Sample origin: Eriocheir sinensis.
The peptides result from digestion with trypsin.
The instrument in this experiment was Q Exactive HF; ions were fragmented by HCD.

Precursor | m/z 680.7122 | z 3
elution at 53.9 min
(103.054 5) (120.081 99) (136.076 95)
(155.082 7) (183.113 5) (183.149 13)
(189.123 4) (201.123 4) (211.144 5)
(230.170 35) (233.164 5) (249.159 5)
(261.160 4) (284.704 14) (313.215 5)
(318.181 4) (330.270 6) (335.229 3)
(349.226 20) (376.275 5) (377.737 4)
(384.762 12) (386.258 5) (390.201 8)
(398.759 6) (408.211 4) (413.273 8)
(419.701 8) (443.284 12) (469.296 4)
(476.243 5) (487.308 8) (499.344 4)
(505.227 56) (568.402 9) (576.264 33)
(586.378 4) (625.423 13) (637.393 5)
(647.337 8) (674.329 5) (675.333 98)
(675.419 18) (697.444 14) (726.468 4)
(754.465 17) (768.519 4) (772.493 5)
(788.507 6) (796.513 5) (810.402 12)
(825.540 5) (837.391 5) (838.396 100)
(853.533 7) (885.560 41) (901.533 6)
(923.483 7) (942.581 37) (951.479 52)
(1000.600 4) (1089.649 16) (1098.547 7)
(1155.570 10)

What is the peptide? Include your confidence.
[+229.1629]-C[+57.0215]N[+0.9840]AVYLFGPLK[+229.1629]EVA, 99%

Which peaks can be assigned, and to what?
  120.081 imm(F)
  136.076 imm(Y)
  155.082 int(GP)
  183.149 int(PL-CO)
  189.123 y2+
  211.144 int(PL)
  230.170 intact tag
  233.164 int(LF-CO)
  261.160 int(LF)
  318.181 int(LFG)
  390.201 b1+
  443.284 y6++
  469.296 int(K[+229.1629]E-H2O)
  487.308 int(K[+229.1629]E)
  505.227 b2+
  568.402 int(PLK[+229.1629])
  576.264 b3+
  586.378 int(K[+229.1629]EV)
  625.423 int(GPLK[+229.1629])
  647.337 a4+
  675.333 b4+
  675.419 y4+
  697.444 int(PLK[+229.1629]E)
  788.507 y5+
  796.513 int(PLK[+229.1629]EV)
  810.402 a5+
  838.396 b5+
  885.560 y6+
  923.483 a6+
  942.581 y7+
  951.479 b6+
  1089.649 y8+
  1098.547 b7+
  1155.570 b8+

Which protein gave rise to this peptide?
Sarcoplasmic calcium-binding protein variant c (SCPc, A0A0B5JJZ2), residues 180 to 193; number of other genes with the same peptide: 2.

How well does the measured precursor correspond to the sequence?
Calculated m/z 680.7129 implies an error of -1.0 ppm.

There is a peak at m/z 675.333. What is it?
m/z 675.333 is due to b4+, that is, the first 4 residues (CNAV), charge 1+.